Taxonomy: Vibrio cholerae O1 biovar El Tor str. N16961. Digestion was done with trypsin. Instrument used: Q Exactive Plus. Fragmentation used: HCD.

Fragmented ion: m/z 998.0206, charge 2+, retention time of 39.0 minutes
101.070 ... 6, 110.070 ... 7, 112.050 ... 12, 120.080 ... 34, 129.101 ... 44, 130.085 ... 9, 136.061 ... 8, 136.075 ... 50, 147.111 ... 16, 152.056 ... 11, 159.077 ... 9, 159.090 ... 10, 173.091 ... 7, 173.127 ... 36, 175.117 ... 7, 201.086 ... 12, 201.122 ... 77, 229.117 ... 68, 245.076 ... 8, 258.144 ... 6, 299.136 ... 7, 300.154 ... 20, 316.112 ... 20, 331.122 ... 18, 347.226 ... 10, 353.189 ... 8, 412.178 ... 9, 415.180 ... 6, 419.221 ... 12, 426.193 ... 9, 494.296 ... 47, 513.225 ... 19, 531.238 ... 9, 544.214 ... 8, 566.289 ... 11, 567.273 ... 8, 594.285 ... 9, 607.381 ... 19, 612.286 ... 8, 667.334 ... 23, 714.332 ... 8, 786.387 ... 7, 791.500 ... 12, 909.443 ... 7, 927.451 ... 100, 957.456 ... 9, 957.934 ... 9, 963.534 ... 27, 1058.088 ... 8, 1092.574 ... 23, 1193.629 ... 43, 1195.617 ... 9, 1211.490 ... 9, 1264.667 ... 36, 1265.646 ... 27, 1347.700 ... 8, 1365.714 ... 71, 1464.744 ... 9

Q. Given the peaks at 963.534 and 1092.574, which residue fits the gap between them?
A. The gap is 129.040, which matches glutamate (E), residue mass 129.043.

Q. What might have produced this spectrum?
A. SIGTGDVTATEGDALIFTVK (almost certain)

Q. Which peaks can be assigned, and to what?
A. 147.111 (y1); 347.226 (y3); 494.296 (y4); 607.381 (y5); 791.500 (y7); 963.534 (y9); 1092.574 (y10); 1193.629 (y11); 1264.667 (y12); 1365.714 (y13); 201.122 (b2); 258.144 (b3); 531.238 (b6); 129.101 (y1-18); 130.085 (y1-17); 1347.700 (y13-18); 513.225 (b6-18); 612.286 (b7-18); 173.127 (a2); 159.077 (GT internal); 173.091 (TA internal); 300.154 (DAL internal); 331.122 (GTGD internal); 120.080 (imm F)

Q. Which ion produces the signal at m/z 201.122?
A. What appears at m/z 201.122 is b2, namely the first 2 residues (SI), charge 1+.